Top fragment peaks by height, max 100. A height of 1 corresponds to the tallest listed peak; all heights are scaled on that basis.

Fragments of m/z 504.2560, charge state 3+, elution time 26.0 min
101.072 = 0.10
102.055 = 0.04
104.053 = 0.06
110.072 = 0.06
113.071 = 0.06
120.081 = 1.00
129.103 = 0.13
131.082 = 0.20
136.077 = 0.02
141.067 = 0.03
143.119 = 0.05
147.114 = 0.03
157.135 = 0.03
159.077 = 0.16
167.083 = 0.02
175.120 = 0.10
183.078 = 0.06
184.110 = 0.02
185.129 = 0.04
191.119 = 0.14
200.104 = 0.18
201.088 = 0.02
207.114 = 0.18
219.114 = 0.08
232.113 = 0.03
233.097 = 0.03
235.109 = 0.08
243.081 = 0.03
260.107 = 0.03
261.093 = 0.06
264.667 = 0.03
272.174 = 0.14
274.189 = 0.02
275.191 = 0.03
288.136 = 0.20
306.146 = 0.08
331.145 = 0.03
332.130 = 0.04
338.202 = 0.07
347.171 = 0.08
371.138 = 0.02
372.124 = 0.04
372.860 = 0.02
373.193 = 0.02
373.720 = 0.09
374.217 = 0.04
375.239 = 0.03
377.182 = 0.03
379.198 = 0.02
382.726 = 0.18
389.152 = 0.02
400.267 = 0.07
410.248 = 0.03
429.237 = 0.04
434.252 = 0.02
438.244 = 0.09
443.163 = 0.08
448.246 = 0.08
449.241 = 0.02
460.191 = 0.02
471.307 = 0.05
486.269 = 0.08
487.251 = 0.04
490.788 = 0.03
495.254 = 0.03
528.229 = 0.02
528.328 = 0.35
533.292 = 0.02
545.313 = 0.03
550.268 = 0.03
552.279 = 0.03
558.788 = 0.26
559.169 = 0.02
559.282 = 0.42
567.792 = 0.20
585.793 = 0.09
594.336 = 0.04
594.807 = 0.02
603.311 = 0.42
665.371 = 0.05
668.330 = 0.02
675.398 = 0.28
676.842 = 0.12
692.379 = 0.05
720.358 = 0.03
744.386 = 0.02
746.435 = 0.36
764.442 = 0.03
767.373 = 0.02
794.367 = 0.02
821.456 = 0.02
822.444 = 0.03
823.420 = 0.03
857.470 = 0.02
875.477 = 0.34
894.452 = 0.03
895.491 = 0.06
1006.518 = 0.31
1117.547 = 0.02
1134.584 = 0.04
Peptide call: ASFAQMEAFGAKPR
Assignment confidence: 99%
PTMs: none; Molecular formula: C67H103N19O19S; Theoretical neutral mass: 1509.7398 Da; Matched intensity: 79%; Bond coverage: 13 of 13; Stretches of unproven order: none
Interpreted peaks:
120.081 imm. F
559.282 y10-NH3 2+
603.311 y11 2+
746.435 y7
528.328 y5
875.477 y8
1006.518 y9
675.398 y6
558.788 y10-H2O 2+
288.136 b3-H2O
567.792 y10 2+
131.082 a2
200.104 int AQ
207.114 int SF-CO
159.077 b2
272.174 y2
191.119 int FA-CO
676.842 y12 2+
175.120 y1
101.072 imm. Q
373.720 y7 2+
438.244 y8 2+
235.109 int SF
306.146 b3
347.171 int FAQ
219.114 int FA
400.267 y3
338.202 y6 2+
104.053 imm. M
183.078 int EA-H2O
261.093 int ME
471.307 y4
1134.584 y10
429.237 y8-H2O 2+
332.130 int MEA
102.055 imm. E
233.097 int ME-CO
377.182 b4
264.667 y5 2+
141.067 b2-H2O
232.113 int QM-CO
331.145 int AQM
260.107 int QM
495.254 y9-NH3 2+
720.358 y13 2+
243.081 int ME-H2O
460.191 int AQME
389.152 int QME
857.470 y8-H2O
1117.547 y10-NH3
201.088 int EA
668.330 y12-NH3 2+
371.138 int QME-H2O

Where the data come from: The sample: material: cells; genotype: wild type; treatment: electron donor: methanol; dose: 20 mM; medium: sulfate basal medium with cobalt and vitamin B12; time: mid-exponential phase. Peptides were produced with trypsin as the protease. The mass spectrometer used was Orbitrap Exploris 480, with HCD as the fragmentation method.